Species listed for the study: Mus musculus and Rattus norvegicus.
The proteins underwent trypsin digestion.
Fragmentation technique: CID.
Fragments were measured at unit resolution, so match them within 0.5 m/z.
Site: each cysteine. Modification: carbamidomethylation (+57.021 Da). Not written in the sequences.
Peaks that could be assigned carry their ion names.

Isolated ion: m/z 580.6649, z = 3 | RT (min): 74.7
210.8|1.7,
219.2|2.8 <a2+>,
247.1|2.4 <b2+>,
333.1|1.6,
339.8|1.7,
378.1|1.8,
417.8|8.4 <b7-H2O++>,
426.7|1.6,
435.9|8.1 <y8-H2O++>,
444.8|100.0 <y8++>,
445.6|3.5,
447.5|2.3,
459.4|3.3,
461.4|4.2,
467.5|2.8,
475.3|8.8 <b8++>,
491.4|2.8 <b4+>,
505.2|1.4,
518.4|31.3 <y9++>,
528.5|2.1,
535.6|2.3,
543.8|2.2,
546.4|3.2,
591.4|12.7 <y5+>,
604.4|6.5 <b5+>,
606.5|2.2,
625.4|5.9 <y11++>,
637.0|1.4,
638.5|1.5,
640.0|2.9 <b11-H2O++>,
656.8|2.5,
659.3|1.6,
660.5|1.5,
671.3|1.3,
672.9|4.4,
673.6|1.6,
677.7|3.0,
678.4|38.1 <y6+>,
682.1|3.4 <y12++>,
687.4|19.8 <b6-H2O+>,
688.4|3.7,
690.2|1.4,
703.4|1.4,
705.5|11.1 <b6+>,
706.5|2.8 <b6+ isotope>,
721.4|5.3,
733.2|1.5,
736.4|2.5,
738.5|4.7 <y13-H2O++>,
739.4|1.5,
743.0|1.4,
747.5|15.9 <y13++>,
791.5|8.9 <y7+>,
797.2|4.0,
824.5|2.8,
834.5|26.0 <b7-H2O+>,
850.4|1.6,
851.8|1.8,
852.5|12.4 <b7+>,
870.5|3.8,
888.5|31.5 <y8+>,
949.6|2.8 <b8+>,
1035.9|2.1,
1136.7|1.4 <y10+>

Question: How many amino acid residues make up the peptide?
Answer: Length: 15 residues.

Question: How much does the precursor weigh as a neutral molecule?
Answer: 1738.973 Da. Working: subtract the proton mass 1.00728 from the m/z, then multiply by 3.

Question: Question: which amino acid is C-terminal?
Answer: K, that is, lysine.

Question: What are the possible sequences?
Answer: VFMLLTFPLSFPISK (confidence 99%)

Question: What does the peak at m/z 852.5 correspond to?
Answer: You are looking at b7+ at m/z 852.5, which corresponds to the first 7 residues (VFMLLTF), charge 1+.